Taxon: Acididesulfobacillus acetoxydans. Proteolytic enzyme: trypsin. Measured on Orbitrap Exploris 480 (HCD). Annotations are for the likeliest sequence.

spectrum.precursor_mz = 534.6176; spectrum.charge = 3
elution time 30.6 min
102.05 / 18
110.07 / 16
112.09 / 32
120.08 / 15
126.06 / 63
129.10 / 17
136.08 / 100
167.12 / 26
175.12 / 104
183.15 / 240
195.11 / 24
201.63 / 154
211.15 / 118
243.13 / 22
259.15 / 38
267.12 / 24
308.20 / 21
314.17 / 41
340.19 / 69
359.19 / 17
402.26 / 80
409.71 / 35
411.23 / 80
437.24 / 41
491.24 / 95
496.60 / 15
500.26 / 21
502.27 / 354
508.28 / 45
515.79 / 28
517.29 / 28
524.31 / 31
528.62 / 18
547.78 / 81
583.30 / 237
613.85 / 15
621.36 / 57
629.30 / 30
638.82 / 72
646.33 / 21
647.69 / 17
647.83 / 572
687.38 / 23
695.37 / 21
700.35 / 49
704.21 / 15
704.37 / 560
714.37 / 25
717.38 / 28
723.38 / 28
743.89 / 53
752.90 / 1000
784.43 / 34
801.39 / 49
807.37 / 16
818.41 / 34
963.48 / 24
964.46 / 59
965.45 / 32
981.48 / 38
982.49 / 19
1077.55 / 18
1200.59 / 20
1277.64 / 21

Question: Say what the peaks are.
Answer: y1 +R 175.12 | y3 +AR 402.26 | y3++ 201.63 | y4 +D 517.29 | y4++ 259.15 | y5 +E 646.33 | y6 +A 717.38 | y6++ 359.19 | y7 +T 818.41 | y7++ 409.71 | y8 +Y 981.48 | y8++ 491.24 | y9++ +I 547.78 | y10++ +A 583.30 | y11++ +E 647.83 | y12++ +L 704.37 | y13++ +P 752.90 | y13+++ 502.27 | b2 +PP 195.11 | b3 +L 308.20 | b4 +E 437.24 | b5 +A 508.28 | b6 +I 621.36 | b7 +Y 784.43 | b11 1200.59 | b13++ +AR 714.37 | y4-NH3 500.26 | y5-NH3 629.30 | y6-NH3 700.35 | y7-NH3 801.39 | y8-H2O 963.48 | y8-NH3 964.46 | y9-NH3 1077.55 | y11-H2O++ 638.82 | y12-H2O++ 695.37 | y13-H2O++ 743.89 | a2 167.12 | precursor-H2O+++ 528.62 | internal-PL-CO 183.15 | internal-PL 211.15 | internal-LE 243.13 | internal-LEA 314.17 | internal-PLE 340.19 | internal-PLEA 411.23 | internal-PLEAI 524.31 | E immonium 102.05 | R-NH3 immonium 112.09 | Y immonium 136.08

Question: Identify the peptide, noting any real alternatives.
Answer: PPLEAIYTAEDARR [almost certain]